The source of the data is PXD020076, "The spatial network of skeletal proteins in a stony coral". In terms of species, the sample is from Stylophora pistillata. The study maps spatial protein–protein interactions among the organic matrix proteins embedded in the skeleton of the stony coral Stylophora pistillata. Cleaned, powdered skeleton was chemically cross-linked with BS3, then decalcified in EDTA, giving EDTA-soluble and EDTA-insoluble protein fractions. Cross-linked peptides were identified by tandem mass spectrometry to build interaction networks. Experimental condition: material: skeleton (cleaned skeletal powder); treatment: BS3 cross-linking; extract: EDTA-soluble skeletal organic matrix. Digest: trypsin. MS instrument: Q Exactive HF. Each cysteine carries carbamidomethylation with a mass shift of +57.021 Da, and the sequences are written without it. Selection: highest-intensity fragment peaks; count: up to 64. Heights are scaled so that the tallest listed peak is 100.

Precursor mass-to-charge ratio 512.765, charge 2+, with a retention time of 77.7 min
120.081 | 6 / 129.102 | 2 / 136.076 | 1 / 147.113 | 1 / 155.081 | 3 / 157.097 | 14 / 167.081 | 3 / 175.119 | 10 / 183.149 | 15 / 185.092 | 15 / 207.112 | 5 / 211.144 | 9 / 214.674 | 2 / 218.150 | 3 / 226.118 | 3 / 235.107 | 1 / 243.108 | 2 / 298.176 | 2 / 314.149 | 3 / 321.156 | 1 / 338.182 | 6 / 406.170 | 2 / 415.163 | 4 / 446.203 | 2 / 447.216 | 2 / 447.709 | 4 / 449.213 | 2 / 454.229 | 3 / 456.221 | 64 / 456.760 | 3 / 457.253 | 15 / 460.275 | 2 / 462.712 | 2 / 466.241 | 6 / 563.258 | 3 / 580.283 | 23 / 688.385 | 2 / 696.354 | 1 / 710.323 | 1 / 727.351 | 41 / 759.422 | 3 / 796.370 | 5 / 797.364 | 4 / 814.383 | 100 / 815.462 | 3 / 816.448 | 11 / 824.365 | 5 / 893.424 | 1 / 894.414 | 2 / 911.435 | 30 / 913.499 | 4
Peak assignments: 120.081 immonium F, 136.076 immonium Y, 157.097 PS-CO internal, 167.081 PS-H2O internal, 175.119 y1, 183.149 a2, 185.092 PS internal, 207.112 SF-CO internal, 211.144 b2, 235.107 SF internal, 243.108 NQ internal, 298.176 b3, 321.156 y2-NH3, 338.182 y2, 406.170 NQY internal, 446.203 PSFN internal, 447.216 y7-H2O^2+, 447.709 y7-NH3^2+, 449.213 y3-NH3, 456.221 y7^2+, 466.241 y3, 563.258 y4-NH3, 580.283 y4, 710.323 y5-NH3, 727.351 y5, 796.370 y6-H2O, 797.364 y6-NH3, 814.383 y6, 893.424 y7-H2O, 894.414 y7-NH3, 911.435 y7
Proposed peptide: LPSFNQYR
Confidence: 0.99
Next best: none
PTMs: none
Elemental formula: C47H69N13O13
Theoretical neutral mass: 1023.5138 Da
Organism: Stylophora pistillata
Measured neutral mass: 1023.515 Da
Order not fixed by the main ion series: none